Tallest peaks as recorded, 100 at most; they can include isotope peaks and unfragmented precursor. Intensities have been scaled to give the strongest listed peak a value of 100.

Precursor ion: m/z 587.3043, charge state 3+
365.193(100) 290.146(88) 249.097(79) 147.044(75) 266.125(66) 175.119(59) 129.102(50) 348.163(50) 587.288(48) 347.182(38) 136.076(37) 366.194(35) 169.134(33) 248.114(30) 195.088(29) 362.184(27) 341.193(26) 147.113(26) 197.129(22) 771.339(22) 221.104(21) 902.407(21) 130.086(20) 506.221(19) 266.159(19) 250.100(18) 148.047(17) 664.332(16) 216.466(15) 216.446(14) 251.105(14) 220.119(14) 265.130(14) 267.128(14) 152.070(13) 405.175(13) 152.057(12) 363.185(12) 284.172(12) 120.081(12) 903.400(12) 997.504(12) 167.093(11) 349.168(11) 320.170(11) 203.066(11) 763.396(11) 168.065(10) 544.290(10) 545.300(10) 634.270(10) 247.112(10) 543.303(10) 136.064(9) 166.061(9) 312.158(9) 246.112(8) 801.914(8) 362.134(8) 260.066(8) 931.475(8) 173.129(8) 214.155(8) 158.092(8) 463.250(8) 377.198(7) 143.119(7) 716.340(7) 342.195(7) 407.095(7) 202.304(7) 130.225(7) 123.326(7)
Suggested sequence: KGDYTVVIIHQTN(+0.98)DR
Conf.: 99%
Modifications: deamidation on N13 | Error: +0.6 ppm | Cleavages seen: 8 of 14 | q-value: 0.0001 | Protein match: Conjugal transfer protein (pilX9, B1VJ54) | Position in protein: 254-268 | Protein's organism: Proteus mirabilis | Residues whose order the peaks leave open: K1-V6
Fragment ions: 136.076 Y immonium; 158.092 y1-NH3; 175.119 y1; 290.146 y2; 405.175 y3; 506.221 y4; 634.270 y5; 664.332 b6; 763.396 b7; 771.339 y6; 997.504 y8

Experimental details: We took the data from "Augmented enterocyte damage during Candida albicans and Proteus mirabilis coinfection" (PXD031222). The study's record names Candida albicans and Proteus mirabilis HI4320. Sample details: strain: HI4320; medium: KBM cell culture medium; treatment: none (unconditioned medium); time: 5 h. Enzyme used for proteolysis: trypsin. The instrument in this experiment was Q Exactive HF.